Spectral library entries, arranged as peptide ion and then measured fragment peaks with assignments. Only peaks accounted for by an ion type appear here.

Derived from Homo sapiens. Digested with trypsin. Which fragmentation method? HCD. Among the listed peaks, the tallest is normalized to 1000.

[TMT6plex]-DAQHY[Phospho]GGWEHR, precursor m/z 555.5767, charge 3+
(101.071, 12) <imm Q>, (110.072, 1000) <imm H>, (112.087, 29) <imm R-NH3>, (136.076, 28) <imm Y>, (157.108, 12) <y1-H2O>, (158.092, 37) <y1-NH3>, (159.092, 39) <imm W>, (175.119, 297) <y1>
(216.042, 122) <imm Y(ph)>, (230.170, 37) <cleaved tag>, (249.098, 34) <int EH-H2O>, (267.109, 16) <int EH>, (294.167, 20) <y2-H2O>, (295.151, 36) <y2-NH3>, (312.178, 239) <y2>, (332.175, 16) <b4-H2O++>
(332.664, 25) <b4-NH3++>, (341.179, 133) <b4++>, (345.197, 125) <b1>, (353.101, 18) <int HY[Phospho]-CO>, (381.097, 17) <int HY[Phospho]>, (388.239, 50) <a2>, (416.234, 142) <b2>, (423.211, 14) <y3-H2O>
(424.193, 14) <y3-NH3>, (441.219, 42) <y3>, (462.694, 48) <b5++>, (491.205, 44) <b6++>, (516.298, 143) <a3>, (519.715, 45) <b7++>, (544.293, 587) <b3>, (549.905, 12) <precursor-NH3+++>
(561.220, 26) <y8++>, (627.299, 30) <y4>, (653.356, 16) <a4>, (664.327, 15) <b4-NH3>, (681.352, 59) <b4>, (684.320, 52) <y5>, (724.322, 23) <y6-NH3>, (741.342, 218) <y6>
(984.371, 80) <y7>
Assignment confidence: high, 99%